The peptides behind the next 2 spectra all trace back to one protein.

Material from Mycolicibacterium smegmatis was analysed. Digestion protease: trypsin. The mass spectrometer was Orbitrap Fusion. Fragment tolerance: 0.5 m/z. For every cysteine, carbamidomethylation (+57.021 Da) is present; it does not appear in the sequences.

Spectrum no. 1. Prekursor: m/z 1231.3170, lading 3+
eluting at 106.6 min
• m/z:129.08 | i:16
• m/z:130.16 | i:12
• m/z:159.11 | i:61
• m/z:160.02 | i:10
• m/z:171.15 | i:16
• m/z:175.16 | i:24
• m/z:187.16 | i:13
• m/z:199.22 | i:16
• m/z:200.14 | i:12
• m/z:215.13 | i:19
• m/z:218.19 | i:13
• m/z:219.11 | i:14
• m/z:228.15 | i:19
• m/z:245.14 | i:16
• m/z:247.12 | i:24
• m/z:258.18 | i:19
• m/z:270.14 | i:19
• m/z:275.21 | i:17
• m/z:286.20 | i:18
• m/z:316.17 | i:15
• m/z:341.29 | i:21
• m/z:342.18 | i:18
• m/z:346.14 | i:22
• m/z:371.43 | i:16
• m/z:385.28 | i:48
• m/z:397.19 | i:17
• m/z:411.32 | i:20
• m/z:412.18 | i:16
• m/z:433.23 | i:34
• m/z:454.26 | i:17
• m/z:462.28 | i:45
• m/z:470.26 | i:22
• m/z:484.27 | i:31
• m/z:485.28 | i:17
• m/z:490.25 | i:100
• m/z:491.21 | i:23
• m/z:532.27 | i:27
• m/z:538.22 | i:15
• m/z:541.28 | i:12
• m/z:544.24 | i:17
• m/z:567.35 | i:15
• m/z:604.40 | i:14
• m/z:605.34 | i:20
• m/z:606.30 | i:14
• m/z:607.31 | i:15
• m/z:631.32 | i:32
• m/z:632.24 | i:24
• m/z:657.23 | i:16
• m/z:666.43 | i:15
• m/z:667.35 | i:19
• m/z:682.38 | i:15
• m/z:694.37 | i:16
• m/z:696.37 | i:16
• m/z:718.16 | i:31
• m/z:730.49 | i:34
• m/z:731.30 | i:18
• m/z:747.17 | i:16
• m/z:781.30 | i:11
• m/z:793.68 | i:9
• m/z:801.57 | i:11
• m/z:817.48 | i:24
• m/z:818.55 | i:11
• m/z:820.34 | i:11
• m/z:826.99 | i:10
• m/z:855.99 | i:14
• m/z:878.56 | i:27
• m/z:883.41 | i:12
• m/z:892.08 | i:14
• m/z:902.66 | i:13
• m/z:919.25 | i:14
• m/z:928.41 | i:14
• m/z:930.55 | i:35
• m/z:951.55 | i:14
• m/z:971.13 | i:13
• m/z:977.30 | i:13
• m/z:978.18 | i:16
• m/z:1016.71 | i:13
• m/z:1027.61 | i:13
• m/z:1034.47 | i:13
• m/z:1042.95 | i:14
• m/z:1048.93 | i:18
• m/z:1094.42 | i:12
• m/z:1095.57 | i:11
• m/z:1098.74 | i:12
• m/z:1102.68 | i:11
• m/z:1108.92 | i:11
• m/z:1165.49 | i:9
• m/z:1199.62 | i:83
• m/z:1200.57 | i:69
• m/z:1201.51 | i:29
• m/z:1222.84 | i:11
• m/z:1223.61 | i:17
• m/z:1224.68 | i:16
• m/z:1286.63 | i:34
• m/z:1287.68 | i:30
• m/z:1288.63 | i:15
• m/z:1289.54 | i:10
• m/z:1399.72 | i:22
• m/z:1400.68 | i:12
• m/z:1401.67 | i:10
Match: VVWVM[+15.9949]VPSGTITHSTIVELAGVLSPGDLVIDGGNSR
Est. probability: 0.99
Peaks accounted for: 159.11 = immonium W, 171.15 = a2+, 175.16 = y1+, 199.22 = b2+, 245.14 = y2-NH3+, 385.28 = b3+, 433.23 = y4+, 484.27 = b4+, 490.25 = y5+, 491.21 = y5+ 13C, 605.34 = y6+, 631.32 = b5+, 718.16 = y7+, 730.49 = b6+, 731.30 = b6+ 13C, 817.48 = y8+, 818.55 = y8+ 13C, 930.55 = y9+, 977.30 = b18++, 1102.68 = y11+, 1199.62 = y12+, 1200.57 = y12+ 13C, 1286.63 = y13+, 1287.68 = y13+ 13C, 1399.72 = y14+, 1400.68 = y14+ 13C

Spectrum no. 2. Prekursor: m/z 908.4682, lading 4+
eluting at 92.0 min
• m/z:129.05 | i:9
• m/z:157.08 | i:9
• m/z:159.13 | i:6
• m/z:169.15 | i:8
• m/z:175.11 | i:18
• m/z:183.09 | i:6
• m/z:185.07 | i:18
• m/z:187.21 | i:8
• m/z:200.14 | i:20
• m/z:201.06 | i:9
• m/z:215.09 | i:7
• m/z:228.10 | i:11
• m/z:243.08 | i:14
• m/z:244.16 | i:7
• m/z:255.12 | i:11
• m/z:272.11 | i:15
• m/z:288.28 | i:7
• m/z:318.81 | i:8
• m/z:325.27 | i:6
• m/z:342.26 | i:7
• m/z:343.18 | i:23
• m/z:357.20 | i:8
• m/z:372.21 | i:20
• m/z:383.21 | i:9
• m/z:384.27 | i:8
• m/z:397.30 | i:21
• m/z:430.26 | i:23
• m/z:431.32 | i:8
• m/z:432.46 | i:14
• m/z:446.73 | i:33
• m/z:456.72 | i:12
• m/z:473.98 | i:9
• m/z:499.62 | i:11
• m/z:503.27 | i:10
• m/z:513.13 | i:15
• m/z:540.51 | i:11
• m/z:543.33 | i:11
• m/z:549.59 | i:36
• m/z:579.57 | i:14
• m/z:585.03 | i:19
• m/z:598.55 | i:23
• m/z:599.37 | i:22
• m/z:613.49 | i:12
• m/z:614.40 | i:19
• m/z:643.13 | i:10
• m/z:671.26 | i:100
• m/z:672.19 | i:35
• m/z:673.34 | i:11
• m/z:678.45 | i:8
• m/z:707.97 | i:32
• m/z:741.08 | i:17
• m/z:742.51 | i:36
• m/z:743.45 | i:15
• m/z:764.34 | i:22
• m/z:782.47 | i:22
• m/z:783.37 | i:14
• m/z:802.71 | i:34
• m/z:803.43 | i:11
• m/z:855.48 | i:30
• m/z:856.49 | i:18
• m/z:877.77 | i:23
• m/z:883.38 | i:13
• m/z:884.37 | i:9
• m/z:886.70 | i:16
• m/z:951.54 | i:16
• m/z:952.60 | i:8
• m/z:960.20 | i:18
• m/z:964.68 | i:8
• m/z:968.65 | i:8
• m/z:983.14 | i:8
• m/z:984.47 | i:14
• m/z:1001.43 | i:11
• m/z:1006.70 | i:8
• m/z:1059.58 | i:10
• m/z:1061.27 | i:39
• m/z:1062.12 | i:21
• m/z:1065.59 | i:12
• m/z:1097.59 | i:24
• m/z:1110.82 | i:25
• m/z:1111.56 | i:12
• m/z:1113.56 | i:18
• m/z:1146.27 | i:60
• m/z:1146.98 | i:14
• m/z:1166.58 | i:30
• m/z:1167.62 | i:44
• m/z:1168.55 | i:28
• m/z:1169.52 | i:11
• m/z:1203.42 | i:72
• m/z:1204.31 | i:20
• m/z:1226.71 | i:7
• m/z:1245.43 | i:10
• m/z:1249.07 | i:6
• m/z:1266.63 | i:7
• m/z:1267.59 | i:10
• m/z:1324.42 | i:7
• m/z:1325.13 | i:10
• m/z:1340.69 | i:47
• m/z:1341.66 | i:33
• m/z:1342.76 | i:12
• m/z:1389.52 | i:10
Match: LREAGHEVIGYDPRPEVSDVANLEELAGALSAPR
Est. probability: 0.99
Peaks accounted for: 157.08 = y1-H2O+, 175.11 = y1+, 200.14 = b3++, 272.11 = y2+, 325.27 = y3-H2O+, 343.18 = y3+, 397.30 = b7++, 430.26 = y4+, 431.32 = y4+ 13C, 446.73 = b8++, 503.27 = b9++, 543.33 = y5+, 613.49 = b11++, 614.40 = y6+, 707.97 = b19+++, 742.51 = y8+, 743.45 = y8+ 13C, 802.71 = b22+++ or y23+++, 855.48 = y9+, 856.49 = y9+ 13C, 960.20 = b17++, 984.47 = y10+, 1006.70 = b28+++, 1061.27 = b19++, 1097.59 = y21++, 1110.82 = b20++, 1113.56 = y11+, 1146.27 = y22++ or b21++, 1203.42 = b22++ or y23++, 1226.71 = y12+, 1324.42 = b24++, 1340.69 = y13+ or b12+

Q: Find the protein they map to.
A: 6-phosphogluconate dehydrogenase, decarboxylating (MSMEG_0002, A0QND7).

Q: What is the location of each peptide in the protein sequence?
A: LREAGHEVIGYDPRPEVSDVANLEELAGALSAPR (19-52), VVWVMVPSGTITHSTIVELAGVLSPGDLVIDGGNSR (53-88).

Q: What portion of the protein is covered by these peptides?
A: A total of 70 of 297 residues (24%).